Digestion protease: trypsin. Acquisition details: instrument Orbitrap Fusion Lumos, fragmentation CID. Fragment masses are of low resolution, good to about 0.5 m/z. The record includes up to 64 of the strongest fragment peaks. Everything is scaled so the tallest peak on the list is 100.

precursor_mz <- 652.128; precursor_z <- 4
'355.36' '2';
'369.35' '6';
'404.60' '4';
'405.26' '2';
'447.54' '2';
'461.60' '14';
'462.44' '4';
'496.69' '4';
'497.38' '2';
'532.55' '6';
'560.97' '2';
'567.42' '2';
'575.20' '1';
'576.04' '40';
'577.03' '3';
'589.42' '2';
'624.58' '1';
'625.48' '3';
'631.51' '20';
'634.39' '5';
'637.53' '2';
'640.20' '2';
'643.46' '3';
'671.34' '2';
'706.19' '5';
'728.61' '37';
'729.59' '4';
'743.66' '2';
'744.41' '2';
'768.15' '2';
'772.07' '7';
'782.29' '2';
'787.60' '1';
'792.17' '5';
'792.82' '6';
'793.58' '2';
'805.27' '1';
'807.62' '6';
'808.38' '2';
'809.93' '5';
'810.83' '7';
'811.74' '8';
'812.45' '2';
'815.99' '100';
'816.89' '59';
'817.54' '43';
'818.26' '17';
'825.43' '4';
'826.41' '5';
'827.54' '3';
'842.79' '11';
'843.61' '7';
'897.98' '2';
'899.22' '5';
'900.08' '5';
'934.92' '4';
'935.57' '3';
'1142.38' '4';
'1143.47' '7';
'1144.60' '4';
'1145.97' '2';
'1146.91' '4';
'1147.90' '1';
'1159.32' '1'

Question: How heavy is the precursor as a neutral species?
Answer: From (m/z − 1.00728) × 4 we get 2604.483 Da.

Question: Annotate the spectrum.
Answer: 461.60: b3++, 576.04: y7++, 728.61: b9++, 772.07: y11++, 807.62: y12++, 842.79: b11++ or y13++, 934.92: y15++

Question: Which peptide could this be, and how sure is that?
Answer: [TMTpro]-K[TMTpro]ALAAGGYDVEK[TMTpro]NNSR
Estimated probability: 0.99

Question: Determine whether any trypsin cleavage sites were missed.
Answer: 2 left uncut: after K1 and K12.

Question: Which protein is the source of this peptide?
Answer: Histone H1.5 (H1-5, P16401), residues 67 to 82.

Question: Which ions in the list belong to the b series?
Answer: b3 and b9.

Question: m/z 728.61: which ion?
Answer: m/z 728.61 = b9++; the first 9 residues (KALAAGGYD), charge 2+.